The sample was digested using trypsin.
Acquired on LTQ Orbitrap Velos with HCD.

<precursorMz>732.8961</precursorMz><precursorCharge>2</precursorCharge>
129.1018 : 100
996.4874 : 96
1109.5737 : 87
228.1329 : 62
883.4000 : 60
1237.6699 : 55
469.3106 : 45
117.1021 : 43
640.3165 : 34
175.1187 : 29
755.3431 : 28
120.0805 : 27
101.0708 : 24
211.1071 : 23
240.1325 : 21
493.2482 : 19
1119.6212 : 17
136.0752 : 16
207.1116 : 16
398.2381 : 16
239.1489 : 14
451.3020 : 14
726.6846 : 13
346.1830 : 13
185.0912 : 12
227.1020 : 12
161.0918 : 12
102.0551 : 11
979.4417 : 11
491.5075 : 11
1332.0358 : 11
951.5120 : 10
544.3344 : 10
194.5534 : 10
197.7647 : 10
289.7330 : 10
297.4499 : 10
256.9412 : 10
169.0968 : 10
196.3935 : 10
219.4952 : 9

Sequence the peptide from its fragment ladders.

The precursor at m/z 732.8961, charge 2+, has a neutral mass of 1463.778 Da.

Stepping through the y ions from the C-terminus, beginning from water plus a proton (19.018):
y1 175.1187: +156.1009 = R
y3 346.1830: +171.0643 = maybe G + N; order not shown
y4 493.2482: +147.0652 = F
y5 640.3165: +147.0683 = F
y6 755.3431: +115.0266 = D
y7 883.4000: +128.0569 = Q
y8 996.4874: +113.0874 = L/I
y9 1109.5737: +113.0863 = L/I
y10 1237.6699: +128.0962 = K
Gap between the last y ion and the whole peptide (MH+): 227.12 = maybe L/I + N, or Q + V; order not shown

Here is the b series, read from the N-terminus and starting from a proton (1.007):
b2 228.1329: +227.1256 = maybe A + R, or L/I + N, or Q + V; order not shown
b4 469.3106: +241.1777 = maybe K + L/I; order not shown
b ion 1119.6212: +650.3106 = an unread stretch
Remainder from the last b ion to MH+ minus water: 327.15 = an unread stretch

The steps fix [gap 227.1256]KLLQDFF[gap 171.0643]R, where a mass stands for residues that they leave open. Read L as L or I.

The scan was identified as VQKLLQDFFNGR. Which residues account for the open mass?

- VQ: calculated 227.127, observed 227.1256
- NG: calculated 171.064, observed 171.0643
Total: 1463.788 Da calculated, 1463.778 Da from the precursor.

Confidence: strong, 90%
Annotation:
m/z 996.49: y8
m/z 1109.57: y9
m/z 228.13: b2
m/z 883.40: y7
m/z 1237.67: y10
m/z 469.31: b4
m/z 640.32: y5
m/z 175.12: y1
m/z 755.34: y6
m/z 120.08: F immonium
m/z 101.07: Q immonium
m/z 211.11: b2-NH3
m/z 493.25: y4
m/z 1119.62: b9
m/z 451.30: b4-H2O
m/z 346.18: y3